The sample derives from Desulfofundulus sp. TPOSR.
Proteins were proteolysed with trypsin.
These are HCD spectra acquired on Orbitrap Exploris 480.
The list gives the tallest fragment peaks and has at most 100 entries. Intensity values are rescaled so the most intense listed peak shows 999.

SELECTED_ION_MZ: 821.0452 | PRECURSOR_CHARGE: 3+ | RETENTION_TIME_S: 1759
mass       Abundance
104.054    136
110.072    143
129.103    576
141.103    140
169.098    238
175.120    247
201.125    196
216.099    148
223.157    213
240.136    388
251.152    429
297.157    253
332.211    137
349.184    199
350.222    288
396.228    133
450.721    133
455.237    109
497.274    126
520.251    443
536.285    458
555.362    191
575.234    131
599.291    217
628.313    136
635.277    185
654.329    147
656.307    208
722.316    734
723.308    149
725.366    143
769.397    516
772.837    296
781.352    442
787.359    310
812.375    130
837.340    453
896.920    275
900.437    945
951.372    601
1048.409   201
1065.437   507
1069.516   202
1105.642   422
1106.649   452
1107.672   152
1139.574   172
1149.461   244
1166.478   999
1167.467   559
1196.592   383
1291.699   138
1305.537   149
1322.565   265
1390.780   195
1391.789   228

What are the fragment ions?
immonium M	104.054
int PA-CO	141.103
int PA	169.098
y(1)	175.120
int VT	201.125
int TN	216.099
int PAA	240.136
int PAAG	297.157
y(3)	349.184
b(5)	396.228
int PAAGVT	497.274
y(5)	520.251
y(11)-NH3(2+)	575.234
int PAGEML	599.291
a(7)	628.313
y(6)	635.277
b(7)	656.307
y(7)	722.316
b(8)	769.397
y(16)-NH3(2+)	772.837
y(16)(2+)	781.352
y(8)	837.340
b(9)	900.437
y(9)	951.372
y(10)-NH3	1048.409
y(10)	1065.437
b(12)	1139.574
y(11)-NH3	1149.461
y(11)	1166.478
b(13)	1196.592
y(13)-NH3	1305.537
y(13)	1322.565

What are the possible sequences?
{"IGPAGEMLMPAAGVTNNDSDGNSSR": 0.99}

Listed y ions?
y1, y3, y5, y6, y7, y8, y9, y10, y11, y13 and y16.